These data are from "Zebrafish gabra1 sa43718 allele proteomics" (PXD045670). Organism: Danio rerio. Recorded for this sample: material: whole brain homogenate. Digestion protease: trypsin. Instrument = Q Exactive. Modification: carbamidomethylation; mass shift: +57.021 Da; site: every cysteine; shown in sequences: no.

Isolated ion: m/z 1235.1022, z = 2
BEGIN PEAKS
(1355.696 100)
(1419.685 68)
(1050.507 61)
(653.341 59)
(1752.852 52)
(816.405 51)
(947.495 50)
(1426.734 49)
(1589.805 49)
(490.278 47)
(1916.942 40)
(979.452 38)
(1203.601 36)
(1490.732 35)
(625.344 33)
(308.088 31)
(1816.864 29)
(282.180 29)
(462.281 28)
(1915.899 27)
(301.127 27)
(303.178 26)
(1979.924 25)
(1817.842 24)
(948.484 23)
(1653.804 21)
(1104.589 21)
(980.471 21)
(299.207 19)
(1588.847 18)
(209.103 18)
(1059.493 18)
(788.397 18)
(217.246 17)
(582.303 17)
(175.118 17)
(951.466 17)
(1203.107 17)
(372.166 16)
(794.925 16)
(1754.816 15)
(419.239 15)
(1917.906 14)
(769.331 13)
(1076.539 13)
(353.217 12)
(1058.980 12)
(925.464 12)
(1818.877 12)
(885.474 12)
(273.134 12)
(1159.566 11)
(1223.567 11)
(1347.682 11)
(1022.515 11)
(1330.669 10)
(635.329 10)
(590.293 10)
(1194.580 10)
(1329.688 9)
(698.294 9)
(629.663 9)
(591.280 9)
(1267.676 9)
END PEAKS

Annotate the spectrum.
y1 175.118; int AH 209.103; int HY-28 273.134; b3 282.180; int HY 301.127; y2 303.178; b4 353.217; int AHY 372.166; int PLAH 419.239; a5 462.281; b5 490.278; int PLAHY 582.303; y5 590.293; a6 625.344; b6-18 635.329; b6 653.341; b7 816.405; y8 947.495; b8 979.452; a9 1022.515; b9 1050.507; y17^2 1058.980; y9-17 1059.493; y9 1076.539; precursor-64^2 1203.107; precursor-64^2 M+1 1203.601; y10 1223.567; y12-64 1355.696; y12 1419.685; y13-64 1426.734; y13 1490.732; y14-64 1589.805; y14 1653.804; y15-64 1752.852; y15 1816.864; y16 1979.924

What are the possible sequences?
{"APLAHYYYAPVM[Oxidation]EPFLSAEQR": "99%"}

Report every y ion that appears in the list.
y1, y2, y5, y8, y9, y10, y12, y13, y14, y15, y16 and y17.